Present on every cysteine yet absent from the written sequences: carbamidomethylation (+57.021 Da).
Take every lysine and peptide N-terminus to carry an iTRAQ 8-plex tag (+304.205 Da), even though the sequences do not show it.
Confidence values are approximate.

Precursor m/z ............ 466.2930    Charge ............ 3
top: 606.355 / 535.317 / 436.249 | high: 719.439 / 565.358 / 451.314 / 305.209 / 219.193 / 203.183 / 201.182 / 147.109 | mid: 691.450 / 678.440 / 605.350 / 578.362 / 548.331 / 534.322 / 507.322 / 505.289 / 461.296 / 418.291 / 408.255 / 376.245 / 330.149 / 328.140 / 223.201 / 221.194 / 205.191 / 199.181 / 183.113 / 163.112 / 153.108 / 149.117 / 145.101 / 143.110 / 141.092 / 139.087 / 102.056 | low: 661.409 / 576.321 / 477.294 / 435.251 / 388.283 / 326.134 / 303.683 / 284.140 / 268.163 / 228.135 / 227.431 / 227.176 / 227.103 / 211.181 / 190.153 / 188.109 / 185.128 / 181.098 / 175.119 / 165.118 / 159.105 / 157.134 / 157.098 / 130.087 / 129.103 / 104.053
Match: MVALLNK
Probability correct: 0.90
Modified residues: only the fixed ones; Chemical formula: C49[13C]14H113N15[15N]2O15S; Calculated mass: 1395.8733 Da; Matched intensity: 60%; Backbone bonds with an ion: 6 of 6; Measured neutral mass: 1395.857 Da; Residues the ladder does not order: none
Assigned peaks:
606.355: b3
436.249: b1
535.317: b2
565.358: y2
451.314: y1
305.209: cleaved tag
719.439: b4
507.322: a2
408.255: a1
548.331: y2-NH3
578.362: a3
678.440: y3
157.134: internal AL-CO
104.053: M immonium
661.409: y3-NH3
185.128: internal AL

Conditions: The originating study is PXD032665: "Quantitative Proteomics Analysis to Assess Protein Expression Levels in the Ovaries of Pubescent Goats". Taxon: Capra hircus. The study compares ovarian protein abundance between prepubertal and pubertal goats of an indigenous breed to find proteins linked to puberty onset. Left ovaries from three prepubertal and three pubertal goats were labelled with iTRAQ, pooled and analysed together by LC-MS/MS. Conditions of this sample: strain: Anhui white goat; material: ovary; itraq mix: prepubertal and pubertal ovaries. The digesting enzyme was trypsin. Data acquired on Q Exactive HF.